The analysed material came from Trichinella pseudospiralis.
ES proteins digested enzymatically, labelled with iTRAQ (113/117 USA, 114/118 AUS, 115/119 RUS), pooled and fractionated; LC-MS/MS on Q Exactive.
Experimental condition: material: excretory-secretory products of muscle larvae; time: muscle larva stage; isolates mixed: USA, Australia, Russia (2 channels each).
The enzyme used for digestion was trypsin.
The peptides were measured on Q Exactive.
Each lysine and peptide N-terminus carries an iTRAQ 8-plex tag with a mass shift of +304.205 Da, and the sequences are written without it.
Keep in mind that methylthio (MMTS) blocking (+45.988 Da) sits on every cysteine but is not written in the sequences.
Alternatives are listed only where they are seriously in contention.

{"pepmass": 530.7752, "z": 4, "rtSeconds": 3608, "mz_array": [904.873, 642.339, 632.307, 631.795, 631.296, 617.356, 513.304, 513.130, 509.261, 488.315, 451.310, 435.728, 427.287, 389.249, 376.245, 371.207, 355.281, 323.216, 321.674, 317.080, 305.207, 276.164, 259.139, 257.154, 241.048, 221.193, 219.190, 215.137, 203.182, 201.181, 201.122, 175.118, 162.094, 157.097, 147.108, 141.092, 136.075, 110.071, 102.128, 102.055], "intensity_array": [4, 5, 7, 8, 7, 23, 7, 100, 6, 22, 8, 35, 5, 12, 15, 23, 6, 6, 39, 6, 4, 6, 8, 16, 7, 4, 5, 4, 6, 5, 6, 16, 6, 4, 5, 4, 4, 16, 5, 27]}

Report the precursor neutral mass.
2119.072 Da, found by subtracting 1.00728 from the m/z and multiplying the difference by 4.

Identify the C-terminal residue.
R, arginine.

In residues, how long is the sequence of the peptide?
15 residues long.

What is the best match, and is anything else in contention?
AHEVEFEDEIEVLTR (near certain)

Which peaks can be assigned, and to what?
- y1, 175.12
- y2, 276.16
- y3, 389.25
- y4, 488.32
- y5, 617.36
- b1, 376.25
- b2, 513.30
- b2^2, 257.15
- b3, 642.34
- b3^2, 321.67
- b4^2, 371.21
- b5^2, 435.73
- b6^2, 509.26
- b8^2, 631.30
- y2-NH3, 259.14
- internal-LT, 215.14
- imm. E, 102.06
- imm. H, 110.07
- tag ion, 305.21
- b8^2 M+1, 631.80